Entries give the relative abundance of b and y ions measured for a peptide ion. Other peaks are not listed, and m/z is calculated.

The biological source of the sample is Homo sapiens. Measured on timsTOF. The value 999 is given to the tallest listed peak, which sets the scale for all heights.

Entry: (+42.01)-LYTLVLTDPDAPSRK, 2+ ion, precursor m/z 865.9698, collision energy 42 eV
420.213 315 b3+
533.297 983 b4+
558.336 776 y5+
632.365 415 b5+
745.449 999 b6+
770.416 300 y7+
986.490 615 y9+
1099.574 469 y10+

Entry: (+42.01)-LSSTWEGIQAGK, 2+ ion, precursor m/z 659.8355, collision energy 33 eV
275.171 999 y3+
403.230 813 y4+
431.214 840 b4+
573.336 548 y6+
702.378 274 y7+
746.336 707 b6+
803.357 300 b7+
888.457 610 y8+
916.441 371 b8+
989.505 442 y9+
1044.500 362 b9+
1076.537 521 y10+
1163.569 645 y11+

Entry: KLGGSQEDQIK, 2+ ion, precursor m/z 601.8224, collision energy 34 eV
242.186 99 b2+
260.197 78 y2+
299.208 137 b3+
356.229 33 b4+
388.255 121 y3+
443.261 85 b5+
503.282 251 y4+
571.320 73 b6+
632.325 117 y5+
700.362 77 b7+
760.384 54 y6+
815.389 307 b8+
847.416 48 y7+
904.437 134 y8+
943.448 101 b9+
961.458 999 y9+
1056.532 87 b10+
1074.543 453 y10+

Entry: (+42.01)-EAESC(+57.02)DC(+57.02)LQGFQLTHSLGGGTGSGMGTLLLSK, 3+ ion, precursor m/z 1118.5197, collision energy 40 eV
234.145 558 y2+
243.098 183 b2+
347.229 299 y3+
372.140 852 b3+
459.172 285 b4+
460.313 348 y4+
573.397 120 y5+
582.818 754 y12++
611.329 522 y13++
619.203 343 b5+
639.840 558 y14++
668.350 504 y15++
674.445 268 y6+
731.466 616 y7+
734.230 254 b6+
836.938 290 y18++
862.507 165 y8+
887.462 433 y19++
894.260 317 b7+
919.528 812 y9+
944.004 999 y20++
953.391 401 b16++
1006.560 241 y10+
1007.344 366 b8+
1008.033 544 y21++
1009.933 379 b17++
1038.443 575 b18++
1063.582 330 y11+
1066.954 214 b19++
1081.567 522 y22++
1095.465 366 b20++
1110.078 495 y23++
1135.403 277 b9+
1145.989 531 b21++
1174.107 308 y24++
1174.500 143 b22++
1192.425 268 b10+
1218.016 428 b23++
1221.651 147 y13+
1230.649 406 y25++
1246.526 272 b24++
1278.672 272 y14+
1310.665 321 y26++
1312.047 558 b25++
1335.694 174 y15+
1339.493 406 b11+
1340.557 455 b26++
1368.178 205 y27++
1391.081 138 b27++
1448.193 308 y28++
1448.778 205 y16+
1491.710 392 y29++
1504.165 464 b29++
1556.231 326 y30++
1560.707 406 b30++
1580.636 178 b13+
1681.683 290 b14+

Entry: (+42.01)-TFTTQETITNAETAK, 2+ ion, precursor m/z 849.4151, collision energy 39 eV
291.134 729 b2+
319.198 693 y3+
392.182 441 b3+
448.240 927 y4+
493.229 306 b4+
519.277 621 y5+
621.288 342 b5+
633.320 279 y6+
734.368 954 y7+
750.330 639 b6+
847.452 603 y8+
851.378 513 b7+
948.500 261 y9+
964.462 999 b8+
1077.542 558 y10+
1205.601 639 y11+
1250.590 657 b11+
1306.649 315 y12+
1407.696 315 y13+

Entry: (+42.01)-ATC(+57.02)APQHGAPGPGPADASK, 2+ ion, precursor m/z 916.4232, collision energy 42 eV
305.182 771 y3+
375.133 749 b3+
420.209 467 y4+
543.223 858 b5+
645.320 380 y7+
671.282 684 b6+
808.341 749 b7+
865.362 478 b8+
896.447 999 y10+
936.399 369 b9+
967.484 977 y11+
1024.506 586 y12+
1527.665 478 b16+

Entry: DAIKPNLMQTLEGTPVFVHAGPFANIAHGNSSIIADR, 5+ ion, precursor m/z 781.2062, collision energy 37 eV
300.155 215 b3+
320.177 294 b6++
361.183 337 y3+
376.719 745 b7++
428.250 714 b4+
438.233 377 y8++
442.239 999 b8++
474.267 548 y4+
506.268 710 b9++
525.303 329 b5+
535.273 486 y10++
556.792 530 b10++
570.791 675 y11++
587.351 294 y5+
613.334 587 b11++
627.333 350 y12++
639.346 412 b6+
674.383 337 y6+
677.855 473 b12++
684.355 377 y13++
719.873 377 y14++
752.430 631 b7+
756.890 237 b14++
761.415 171 y7+
793.408 661 y15++
805.416 118 b15++
841.934 631 y16++
870.445 631 y17++
875.458 245 y8+
883.471 513 b8+
905.963 355 y18++
928.485 430 b17++
932.480 394 y9+
974.493 521 y19++
1011.529 403 b9+
1024.027 539 y20++
1046.548 438 b19++
1069.538 307 y10+
1097.561 337 y21++
1112.577 355 b10+
1140.576 329 y11+
1147.095 302 y22++
1159.104 202 b22++
1195.622 390 y23++
1225.661 259 b11+
1246.146 473 y24++
1274.656 530 y25++
1367.703 386 y13+
1411.725 412 b13+
1485.768 153 b28++
1512.773 329 b14+

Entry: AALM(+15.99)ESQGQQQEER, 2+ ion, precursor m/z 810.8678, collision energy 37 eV
304.162 941 y2+
403.201 403 b4+
433.204 797 y3+
532.244 960 b5+
561.263 557 y4+
619.276 682 b6+
689.321 970 y5+
747.334 557 b7+
804.356 739 b8+
874.401 557 y7+
932.414 999 b9+
1002.460 980 y8+
1060.473 413 b10+
1089.492 375 y9+
1218.535 336 y10+
1365.570 739 y11+
1446.617 788 b13+